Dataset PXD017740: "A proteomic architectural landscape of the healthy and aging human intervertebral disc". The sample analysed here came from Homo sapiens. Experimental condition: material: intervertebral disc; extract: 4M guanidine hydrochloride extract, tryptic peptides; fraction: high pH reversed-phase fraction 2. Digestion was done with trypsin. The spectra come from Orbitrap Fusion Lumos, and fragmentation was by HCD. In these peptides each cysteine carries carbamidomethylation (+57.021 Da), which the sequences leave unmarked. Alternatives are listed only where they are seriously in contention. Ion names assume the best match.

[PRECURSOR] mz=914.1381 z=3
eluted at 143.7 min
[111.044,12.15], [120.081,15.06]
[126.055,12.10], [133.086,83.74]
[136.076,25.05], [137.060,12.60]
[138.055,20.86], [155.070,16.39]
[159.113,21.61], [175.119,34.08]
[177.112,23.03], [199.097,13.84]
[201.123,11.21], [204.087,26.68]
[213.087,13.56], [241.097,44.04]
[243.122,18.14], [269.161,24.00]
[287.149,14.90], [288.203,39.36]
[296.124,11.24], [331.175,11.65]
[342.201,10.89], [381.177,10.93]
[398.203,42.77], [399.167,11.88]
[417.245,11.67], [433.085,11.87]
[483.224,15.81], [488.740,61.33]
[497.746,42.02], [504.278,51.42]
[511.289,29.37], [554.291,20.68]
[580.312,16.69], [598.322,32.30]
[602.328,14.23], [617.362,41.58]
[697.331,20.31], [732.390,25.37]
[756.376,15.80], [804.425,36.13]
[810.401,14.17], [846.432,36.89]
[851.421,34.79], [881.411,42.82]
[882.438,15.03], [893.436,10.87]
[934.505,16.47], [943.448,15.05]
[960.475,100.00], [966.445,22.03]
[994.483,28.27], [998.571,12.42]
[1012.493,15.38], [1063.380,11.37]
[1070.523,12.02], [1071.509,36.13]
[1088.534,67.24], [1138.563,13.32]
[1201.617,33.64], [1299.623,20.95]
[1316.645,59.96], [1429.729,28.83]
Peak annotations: 175.119 is y1 +R, 288.203 is y2 +L, 417.245 is y3 +E, 504.278 is y4 +S, 617.362 is y5 +I, 732.390 is y6 +D, 846.432 is y7 +N, 960.475 is y8 +N, 1088.534 is y9 +Q, 1201.617 is y10 +L, 1316.645 is y11 +D, 1429.729 is y12 +L, 943.448 is y8-17, 1070.523 is y9-18, 1071.509 is y9-17, 1299.623 is y11-17, 159.113 is a2, 342.201 is int. LLD, 398.203 is int. PK[Carbamyl]E, 511.289 is int. PK[Carbamyl]EI, 598.322 is int. PK[Carbamyl]EIS
ID: SVPK[Carbamyl]EISPDTTLLDLQNNDISELR (strong)
Modified residues: carbamylation on K4
Chemical formula: C116H194N32O44
Share of listed intensity explained: 45%
Bonds covered: 12 of 23
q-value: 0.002
From protein: Biglycan (BGN, P21810)
Position in protein: 83-106
Taxon: Homo sapiens
Precursor neutral mass: 2739.392 Da
Order taken from the database: S1-L12